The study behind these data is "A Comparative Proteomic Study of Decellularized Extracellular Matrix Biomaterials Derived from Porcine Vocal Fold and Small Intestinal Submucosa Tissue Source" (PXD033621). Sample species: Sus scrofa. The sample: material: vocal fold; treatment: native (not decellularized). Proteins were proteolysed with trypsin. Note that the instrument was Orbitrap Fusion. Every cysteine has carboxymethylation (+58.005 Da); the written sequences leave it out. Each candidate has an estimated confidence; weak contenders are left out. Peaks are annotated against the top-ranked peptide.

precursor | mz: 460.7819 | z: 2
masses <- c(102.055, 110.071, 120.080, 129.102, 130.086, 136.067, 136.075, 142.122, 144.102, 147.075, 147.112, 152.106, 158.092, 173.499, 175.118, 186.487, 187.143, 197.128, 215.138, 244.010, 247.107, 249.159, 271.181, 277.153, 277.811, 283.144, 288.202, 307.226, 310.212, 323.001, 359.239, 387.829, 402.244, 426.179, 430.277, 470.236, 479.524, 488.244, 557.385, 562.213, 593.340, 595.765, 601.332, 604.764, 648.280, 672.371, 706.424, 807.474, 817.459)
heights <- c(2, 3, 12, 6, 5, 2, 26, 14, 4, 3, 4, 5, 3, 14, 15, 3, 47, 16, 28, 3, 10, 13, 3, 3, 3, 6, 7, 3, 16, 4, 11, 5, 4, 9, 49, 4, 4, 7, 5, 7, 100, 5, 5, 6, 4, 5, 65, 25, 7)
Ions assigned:
immonium Y: 136.08
y1-NH3: 158.09
y1: 175.12
a2: 187.14
b2-H2O: 197.13
b2: 215.14
internal IY-CO: 249.16
internal IY: 277.15
y2: 288.20
b3-H2O: 310.21
y3: 359.24
y4: 430.28
y5: 593.34
y6: 706.42
y7: 807.47
Possible peptides:
#1 LTIYAALR - 99%
Share of listed intensity explained: 69% | Bonds covered: 7 of 7 | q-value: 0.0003 | Order not fixed by the main ion series: none